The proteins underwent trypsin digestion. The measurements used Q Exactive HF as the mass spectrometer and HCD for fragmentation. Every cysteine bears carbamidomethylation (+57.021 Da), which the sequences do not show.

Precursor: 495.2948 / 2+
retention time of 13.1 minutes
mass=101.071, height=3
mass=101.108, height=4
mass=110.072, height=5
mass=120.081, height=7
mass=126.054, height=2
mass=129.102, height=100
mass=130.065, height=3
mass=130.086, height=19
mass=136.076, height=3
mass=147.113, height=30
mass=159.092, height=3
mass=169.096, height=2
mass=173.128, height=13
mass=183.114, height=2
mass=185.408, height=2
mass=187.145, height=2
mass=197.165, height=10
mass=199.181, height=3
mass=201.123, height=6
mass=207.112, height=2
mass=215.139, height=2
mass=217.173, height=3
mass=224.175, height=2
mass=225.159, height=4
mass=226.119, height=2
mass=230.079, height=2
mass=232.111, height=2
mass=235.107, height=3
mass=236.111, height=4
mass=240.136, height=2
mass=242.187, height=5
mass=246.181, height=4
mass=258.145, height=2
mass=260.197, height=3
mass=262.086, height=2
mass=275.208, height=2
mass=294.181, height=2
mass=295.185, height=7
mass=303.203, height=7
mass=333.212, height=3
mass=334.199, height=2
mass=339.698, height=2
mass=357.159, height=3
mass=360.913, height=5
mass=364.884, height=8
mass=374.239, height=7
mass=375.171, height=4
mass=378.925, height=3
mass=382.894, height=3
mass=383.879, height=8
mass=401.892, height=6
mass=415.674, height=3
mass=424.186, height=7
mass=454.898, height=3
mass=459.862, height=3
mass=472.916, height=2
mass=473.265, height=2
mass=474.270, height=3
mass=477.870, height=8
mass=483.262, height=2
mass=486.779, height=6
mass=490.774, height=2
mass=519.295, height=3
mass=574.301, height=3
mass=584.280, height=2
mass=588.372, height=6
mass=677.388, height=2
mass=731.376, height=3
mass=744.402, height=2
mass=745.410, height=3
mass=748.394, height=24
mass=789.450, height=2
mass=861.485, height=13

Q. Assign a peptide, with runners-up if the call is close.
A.
- KICTLAGVK	near certain, 99%

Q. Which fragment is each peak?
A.
101.108 → a1
129.102 → y1-H2O
130.086 → y1-NH3
147.113 → y1
224.175 → b2-H2O
225.159 → b2-NH3
242.187 → b2
246.181 → y2
303.203 → y3
357.159 → internal ICT-H2O
374.239 → y4
375.171 → internal ICT
486.779 → p-NH3++
588.372 → y6
731.376 → y7-NH3
744.402 → b7
748.394 → y7
861.485 → y8

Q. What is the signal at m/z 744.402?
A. The peak at m/z 744.402 is the ion b7, which here means the first 7 residues (KICTLAG), charge 1+.